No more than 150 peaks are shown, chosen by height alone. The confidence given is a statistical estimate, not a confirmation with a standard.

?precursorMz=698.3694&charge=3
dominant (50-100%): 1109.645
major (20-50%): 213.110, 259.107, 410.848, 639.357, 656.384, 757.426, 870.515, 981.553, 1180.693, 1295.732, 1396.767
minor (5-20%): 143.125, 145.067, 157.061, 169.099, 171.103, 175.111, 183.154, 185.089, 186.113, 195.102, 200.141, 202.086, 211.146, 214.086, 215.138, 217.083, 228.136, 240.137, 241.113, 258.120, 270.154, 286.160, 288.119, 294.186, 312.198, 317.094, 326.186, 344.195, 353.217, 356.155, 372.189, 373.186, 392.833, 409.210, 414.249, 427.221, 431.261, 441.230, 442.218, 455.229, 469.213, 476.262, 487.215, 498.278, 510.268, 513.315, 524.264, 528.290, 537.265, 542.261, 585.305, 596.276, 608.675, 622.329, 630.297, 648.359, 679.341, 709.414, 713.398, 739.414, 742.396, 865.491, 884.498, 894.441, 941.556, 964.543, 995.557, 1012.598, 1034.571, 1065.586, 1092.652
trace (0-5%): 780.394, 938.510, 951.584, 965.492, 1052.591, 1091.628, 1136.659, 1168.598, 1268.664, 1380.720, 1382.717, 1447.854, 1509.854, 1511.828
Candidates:
1. SGGGIDPLTDAPAAITPQQRK - 0.99
PTMs: none
Precursor mass error: -2.3 ppm
Intensity explained: 53%
Cleavages seen: 14 of 20
Protein: Aspartate--tRNA(Asp/Asn) ligase (aspS, Q8NQ19)
Stretches of unproven order: S1-G3, P17-K21
Ions assigned:
| m/z | ion |
|---|---|
| 169.099 | int AP |
| 202.086 | b3 |
| 211.146 | int PL |
| 215.138 | int LT |
| 217.083 | int TD |
| 228.136 | int GGI |
| 240.137 | int APA |
| 259.107 | b4 |
| 288.119 | int TDA |
| 344.195 | a5 |
| 353.217 | int PAAI |
| 372.189 | b5 |
| 414.249 | y3-NH3 |
| 427.221 | int DPLT |
| 455.229 | int TPQQ |
| 469.213 | b6-H2O |
| 487.215 | b6 |
| 498.278 | y9-NH3^2 |
| 639.357 | y5-NH3 |
| 648.359 | y12^2 |
| 656.384 | y5 |
| 679.341 | b8-H2O |
| 739.414 | y6-H2O |
| 757.426 | y6 |
| 780.394 | b9-H2O |
| 870.515 | y7 |
| 941.556 | y8 |
| 965.492 | b20-NH3^2 |
| 995.557 | y9-NH3 |
| 1012.598 | y9 |
| 1091.628 | y10-H2O |
| 1109.645 | y10 |
| 1180.693 | y11 |
| 1295.732 | y12 |
| 1396.767 | y13 |
| 1509.854 | y14 |

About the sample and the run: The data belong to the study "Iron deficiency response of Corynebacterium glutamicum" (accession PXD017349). Species of origin: Corynebacterium glutamicum ATCC 13032. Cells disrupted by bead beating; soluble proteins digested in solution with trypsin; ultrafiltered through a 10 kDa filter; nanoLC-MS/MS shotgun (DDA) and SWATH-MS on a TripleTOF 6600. Sample details: strain: ATCC 13032; genotype: wild type; material: cells; medium: glucose minimal medium; time: late exponential phase; treatment: regular iron; dose: 36 µM iron. Proteins were digested with trypsin. Data were collected on TripleTOF 6600.